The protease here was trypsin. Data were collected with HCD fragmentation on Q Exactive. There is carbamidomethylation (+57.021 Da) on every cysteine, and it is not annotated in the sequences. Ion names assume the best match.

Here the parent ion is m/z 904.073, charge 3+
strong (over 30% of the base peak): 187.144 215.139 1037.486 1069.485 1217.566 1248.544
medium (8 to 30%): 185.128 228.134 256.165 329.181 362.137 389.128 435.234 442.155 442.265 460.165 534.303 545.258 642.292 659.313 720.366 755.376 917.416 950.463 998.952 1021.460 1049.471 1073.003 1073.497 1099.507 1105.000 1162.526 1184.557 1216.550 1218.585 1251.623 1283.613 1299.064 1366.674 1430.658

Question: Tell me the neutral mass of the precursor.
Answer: First m/z − 1.00728, then × 3: 2709.197 Da.

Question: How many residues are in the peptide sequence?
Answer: Peptide length = 24 residues.

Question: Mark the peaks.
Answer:
1069.485  y18^2
1037.486  y9
187.144  a2
1248.544  y22^2
215.139  b2
1184.557  y10
435.234  y3
1105.000  y19^2
1299.064  y23^2
720.366  y6
1073.497  y19-CH4SO^2 iso1
534.303  y4
1162.526  y20^2
389.128  internal TGDD
1283.613  y11
1430.658  y12
950.463  y8
1073.003  y19-CH4SO^2

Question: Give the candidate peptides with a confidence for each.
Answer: ITGDDAPGETWHM[+15.9949]VFSTEGEVPYR
Match probability: 99%

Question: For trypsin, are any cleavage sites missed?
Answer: Missed cleavages: none.

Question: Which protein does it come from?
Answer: Ferredoxin--NADP reductase, leaf-type isozyme, chloroplastic (PETH, O04977, Nicotiana tabacum), residues 96 to 119; the same sequence is also encoded elsewhere (other genes: 2).

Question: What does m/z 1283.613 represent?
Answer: The ion at m/z 1283.613 is y11, corresponding to the last 11 residues (VFSTEGEVPYR), charge 1+.

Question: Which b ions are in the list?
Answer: b2.